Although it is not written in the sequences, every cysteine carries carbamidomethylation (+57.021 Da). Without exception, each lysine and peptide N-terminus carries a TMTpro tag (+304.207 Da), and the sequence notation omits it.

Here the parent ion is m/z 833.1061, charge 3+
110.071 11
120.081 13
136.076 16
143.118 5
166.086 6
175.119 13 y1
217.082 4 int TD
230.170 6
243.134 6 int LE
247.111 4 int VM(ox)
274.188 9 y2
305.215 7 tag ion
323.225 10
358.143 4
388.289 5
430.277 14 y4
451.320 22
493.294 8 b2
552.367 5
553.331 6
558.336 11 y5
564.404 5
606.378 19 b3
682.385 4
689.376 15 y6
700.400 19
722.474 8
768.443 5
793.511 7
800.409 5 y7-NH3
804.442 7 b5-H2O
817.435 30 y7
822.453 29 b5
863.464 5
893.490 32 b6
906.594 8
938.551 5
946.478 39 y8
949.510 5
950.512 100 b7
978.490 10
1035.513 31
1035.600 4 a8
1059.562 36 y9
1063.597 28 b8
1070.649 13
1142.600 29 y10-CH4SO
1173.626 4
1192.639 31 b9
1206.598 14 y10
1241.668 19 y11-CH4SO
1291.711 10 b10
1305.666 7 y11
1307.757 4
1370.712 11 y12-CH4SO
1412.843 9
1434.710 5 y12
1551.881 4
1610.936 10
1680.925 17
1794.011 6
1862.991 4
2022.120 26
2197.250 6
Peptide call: STITDAGLEVM(ox)LEQMQGVVR
Match probability: 99%
Lower-ranked matches: none
Modified residues: oxidation on M11
Theoretical neutral mass: 2496.2889 Da
Precursor mass error: +3.0 ppm
Bonds covered: 16 of 19
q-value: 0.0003
Protein's organism: Rattus norvegicus

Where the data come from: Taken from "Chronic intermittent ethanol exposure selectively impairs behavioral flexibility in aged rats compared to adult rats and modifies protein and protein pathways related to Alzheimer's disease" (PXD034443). The sample under study is from Rattus norvegicus. Sample conditions: material: hippocampus; time: young adult (8 weeks old at start); tmt mix: ethanol gavage and water gavage rats; fraction: 21. For digestion, trypsin was used. Acquisition instrument: Q Exactive HF.